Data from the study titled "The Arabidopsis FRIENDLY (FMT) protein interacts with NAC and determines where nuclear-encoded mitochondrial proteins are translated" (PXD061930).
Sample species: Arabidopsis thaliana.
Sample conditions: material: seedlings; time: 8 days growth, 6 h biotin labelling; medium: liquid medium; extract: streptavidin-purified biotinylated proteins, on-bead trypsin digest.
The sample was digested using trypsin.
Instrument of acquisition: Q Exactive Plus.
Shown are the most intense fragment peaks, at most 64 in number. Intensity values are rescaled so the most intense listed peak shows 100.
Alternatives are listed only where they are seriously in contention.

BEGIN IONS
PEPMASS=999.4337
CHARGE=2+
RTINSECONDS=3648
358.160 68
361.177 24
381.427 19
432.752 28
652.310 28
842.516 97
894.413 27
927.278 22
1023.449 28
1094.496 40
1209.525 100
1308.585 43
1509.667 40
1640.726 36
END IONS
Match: IEDMSNVDAENQSSTTEK - probable
Mods: none
Elemental formula: C78H128N22O37S
Precursor mass error: -0.1 ppm
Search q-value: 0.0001
Observed mass: 1996.853 Da
Ion assignments:
* 652.31 = y6+
* 894.41 = y8+
* 1023.45 = y9+
* 1094.50 = y10+
* 1209.53 = y11+
* 1308.59 = y12+
* 1509.67 = y14+
* 1640.73 = y15+
* 358.16 = b3+